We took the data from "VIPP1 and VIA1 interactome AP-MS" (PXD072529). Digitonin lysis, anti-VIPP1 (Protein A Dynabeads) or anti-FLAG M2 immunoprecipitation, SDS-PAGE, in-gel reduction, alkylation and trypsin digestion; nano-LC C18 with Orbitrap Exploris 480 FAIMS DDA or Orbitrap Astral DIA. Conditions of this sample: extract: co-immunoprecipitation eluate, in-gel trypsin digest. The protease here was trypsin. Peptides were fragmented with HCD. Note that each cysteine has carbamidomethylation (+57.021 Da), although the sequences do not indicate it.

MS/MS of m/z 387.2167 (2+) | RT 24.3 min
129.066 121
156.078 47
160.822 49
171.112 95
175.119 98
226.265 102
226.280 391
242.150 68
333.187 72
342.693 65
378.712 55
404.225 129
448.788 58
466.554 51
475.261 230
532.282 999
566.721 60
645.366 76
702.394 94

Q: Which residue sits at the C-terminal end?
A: R, arginine.

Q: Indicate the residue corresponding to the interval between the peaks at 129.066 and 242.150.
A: Difference 113.084, in line with leucine or isoleucine (L/I) (residue mass 113.084).

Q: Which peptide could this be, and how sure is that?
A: AGLGAASAR
Est. probability: 0.99

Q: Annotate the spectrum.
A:
129.066  b_2
171.112  int. GL
175.119  y_1
242.150  b_3
333.187  y_3
342.693  y_8-H2O(2+)
404.225  y_4
475.261  y_5
532.282  y_6
645.366  y_7
702.394  y_8

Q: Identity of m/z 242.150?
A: m/z 242.150 is due to b_3, that is, the first 3 residues (AGL), charge 1+.

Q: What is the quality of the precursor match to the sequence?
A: Compared with the calculated m/z (387.2169), the error amounts to -0.4 ppm.